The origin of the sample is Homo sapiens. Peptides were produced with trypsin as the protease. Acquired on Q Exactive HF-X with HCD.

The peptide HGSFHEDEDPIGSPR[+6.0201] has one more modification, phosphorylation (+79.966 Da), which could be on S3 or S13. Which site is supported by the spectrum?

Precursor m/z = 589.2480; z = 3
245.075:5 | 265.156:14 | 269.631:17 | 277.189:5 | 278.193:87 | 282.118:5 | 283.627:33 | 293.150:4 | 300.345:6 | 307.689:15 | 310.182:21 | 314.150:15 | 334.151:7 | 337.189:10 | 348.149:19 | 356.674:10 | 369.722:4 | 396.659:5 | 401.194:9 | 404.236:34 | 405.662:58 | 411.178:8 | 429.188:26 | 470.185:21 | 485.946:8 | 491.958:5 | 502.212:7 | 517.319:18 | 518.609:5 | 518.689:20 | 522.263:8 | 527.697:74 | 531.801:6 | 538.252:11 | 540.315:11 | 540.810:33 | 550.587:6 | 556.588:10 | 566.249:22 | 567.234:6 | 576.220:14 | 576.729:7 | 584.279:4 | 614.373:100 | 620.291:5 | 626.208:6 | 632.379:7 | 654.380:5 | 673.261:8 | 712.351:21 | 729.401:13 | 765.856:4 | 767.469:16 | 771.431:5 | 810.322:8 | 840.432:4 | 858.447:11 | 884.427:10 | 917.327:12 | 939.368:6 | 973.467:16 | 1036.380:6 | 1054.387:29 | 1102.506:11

Looking at b5++ at 283.627, b7++ at 405.662 and b9++ at 527.697, the match is with S13, not with S3. Modification site S13, peptide HGSFHEDEDPIGS[+79.9663]PR[+6.0201].

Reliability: 0.99
Assignments:
614.37,y6-H3PO4
278.19,y2
527.70,b9++
405.66,b7++
404.24,y4-H3PO4
283.63,b5++
1054.39,b9
429.19,b4
566.25,b5
470.19,b8++
712.35,y6
518.69,b9-H2O++
348.15,b6++
517.32,y5-H3PO4
973.47,y9-H3PO4
307.69,y6-H3PO4++
576.22,b10++
729.40,y7-H3PO4
538.25,a5
858.45,y8-H3PO4
1102.51,y10-H3PO4
356.67,y6++
556.59,precursor-H3PO4+++
401.19,a4
411.18,b4-H2O
810.32,b7
502.21,y4
939.37,b8
1036.38,b9-H2O
245.08,int(ED)
620.29,y11-H3PO4++
282.12,b3
396.66,b7-H2O++
765.86,y14-H3PO4++